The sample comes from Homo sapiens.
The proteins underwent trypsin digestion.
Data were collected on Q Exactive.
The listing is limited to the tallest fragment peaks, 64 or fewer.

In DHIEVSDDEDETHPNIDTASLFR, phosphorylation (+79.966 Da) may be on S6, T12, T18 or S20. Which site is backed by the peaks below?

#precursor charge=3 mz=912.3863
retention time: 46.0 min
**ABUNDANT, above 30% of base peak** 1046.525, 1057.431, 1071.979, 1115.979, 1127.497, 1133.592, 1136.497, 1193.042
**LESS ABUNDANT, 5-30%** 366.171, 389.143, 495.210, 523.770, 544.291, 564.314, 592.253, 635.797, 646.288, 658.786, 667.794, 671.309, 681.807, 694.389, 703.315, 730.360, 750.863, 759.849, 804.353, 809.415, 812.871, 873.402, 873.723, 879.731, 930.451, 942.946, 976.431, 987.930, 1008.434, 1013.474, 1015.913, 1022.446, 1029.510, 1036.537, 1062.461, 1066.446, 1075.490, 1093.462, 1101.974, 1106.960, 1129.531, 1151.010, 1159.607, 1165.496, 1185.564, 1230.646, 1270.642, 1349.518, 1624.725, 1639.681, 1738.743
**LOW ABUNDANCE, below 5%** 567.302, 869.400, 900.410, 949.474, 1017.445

The site turns out to be S6: DHIEVS[Phospho]DDEDETHPNIDTASLFR. The site that agrees with y13^2+ at 750.863 and y17^2+ at 987.930 is S6 and not T12. S6 accounts for y6 at 694.389, y10 at 1133.592 and y11 at 1270.642, which T18 cannot do. There is a fit between y6 at 694.389, y10 at 1133.592 and y11 at 1270.642 and S6, and none between y6 at 694.389, y10 at 1133.592 and y11 at 1270.642 and S20.

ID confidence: confident, 98%
Ion assignments: 366.171 [b3]; 567.302 [y10^2+]; 694.389 [y6]; 750.863 [y13^2+]; 809.415 [y7]; 879.731 [p-H3PO4^3+]; 987.930 [y17^2+]; 1022.446 [y18-H3PO4^2+]; 1036.537 [y9]; 1071.979 [y19-H3PO4^2+]; 1101.974 [b20-H3PO4^2+]; 1133.592 [y10]; 1136.497 [y20-H3PO4^2+]; 1193.042 [y21-H3PO4^2+]; 1270.642 [y11]